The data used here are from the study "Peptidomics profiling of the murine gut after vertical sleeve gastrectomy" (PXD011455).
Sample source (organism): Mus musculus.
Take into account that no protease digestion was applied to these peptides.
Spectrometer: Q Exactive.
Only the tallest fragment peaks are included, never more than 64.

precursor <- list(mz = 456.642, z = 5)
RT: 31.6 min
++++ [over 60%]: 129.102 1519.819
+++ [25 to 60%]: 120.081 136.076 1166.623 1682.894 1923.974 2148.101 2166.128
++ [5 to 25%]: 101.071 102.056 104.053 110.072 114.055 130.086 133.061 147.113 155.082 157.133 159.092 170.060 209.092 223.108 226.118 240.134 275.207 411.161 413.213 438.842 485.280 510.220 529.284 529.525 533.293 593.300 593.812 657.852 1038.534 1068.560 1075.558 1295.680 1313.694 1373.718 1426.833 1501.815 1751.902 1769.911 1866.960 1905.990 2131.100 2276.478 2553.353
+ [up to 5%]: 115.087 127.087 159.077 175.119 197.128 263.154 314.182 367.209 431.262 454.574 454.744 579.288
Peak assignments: [(147.113, "y1 +K"), (275.207, "y2 +K"), (1519.819, "y13"), (1682.894, "y14 +Y"), (1769.911, "y15 +S"), (1866.960, "y16 +P"), (1923.974, "y17 +G"), (2166.128, "y19 +NK"), (114.055, "b1 +[+42.0106]-A"), (413.213, "b4 +NKG"), (129.102, "y1-H2O"), (130.086, "y1-NH3"), (1501.815, "y13-H2O"), (1751.902, "y15-H2O"), (1905.990, "y17-H2O"), (2148.101, "y19-H2O"), (579.288, "b6-H2O"), (127.087, "internal-GP-CO"), (155.082, "internal-GP"), (101.071, "imm(Q)"), (102.056, "imm(E)"), (104.053, "imm(M)"), (136.076, "imm(Y)")]
Peptide candidates:
1. [+42.0106]-ANKGPSYGMSREVQSKIEKK | fairly high
Mods: acetylation on the N-terminus
Chemical formula: C97H163N29O32S
Monoisotopic mass: 2278.1740 Da
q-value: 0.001
From protein: Transgelin (Tagln, P37804)
Position in protein: 2-21
Taxon: Mus musculus
Order not shown by the fragments: N2-K3, G8-E18